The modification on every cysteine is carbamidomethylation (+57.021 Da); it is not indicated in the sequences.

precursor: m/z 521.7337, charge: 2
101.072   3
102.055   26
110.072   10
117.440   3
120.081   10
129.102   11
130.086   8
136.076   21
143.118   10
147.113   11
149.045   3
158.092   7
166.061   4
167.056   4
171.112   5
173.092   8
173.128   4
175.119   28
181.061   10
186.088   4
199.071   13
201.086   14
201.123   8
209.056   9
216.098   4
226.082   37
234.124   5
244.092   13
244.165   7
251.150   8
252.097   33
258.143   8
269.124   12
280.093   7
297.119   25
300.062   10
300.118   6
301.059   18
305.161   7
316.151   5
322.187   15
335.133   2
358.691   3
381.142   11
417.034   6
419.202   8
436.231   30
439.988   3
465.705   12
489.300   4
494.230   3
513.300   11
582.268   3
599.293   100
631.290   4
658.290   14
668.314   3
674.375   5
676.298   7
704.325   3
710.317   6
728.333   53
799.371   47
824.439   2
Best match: ENAEYNFR
P(correct): 99%
PTMs: none
Precursor error: +1.2 ppm
Matched intensity: 59%
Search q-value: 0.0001
Fragment ions:
175.12 y1
322.19 y2
436.23 y3
599.29 y4
728.33 y5
799.37 y6
244.09 b2
158.09 y1-17
305.16 y2-17
419.20 y3-17
582.27 y4-17
710.32 y5-18
226.08 b2-18
297.12 b3-18
102.06 a1
216.10 a2
173.09 internal AE-28
186.09 internal NA
201.09 internal AE
120.08 imm. F
136.08 imm. Y

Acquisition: The specimen is from Danio rerio. Sample details: material: larval heads. The sample was digested using trypsin. Tandem mass spectra were obtained on Q Exactive. Note that fragments of known charge are reported as if singly charged.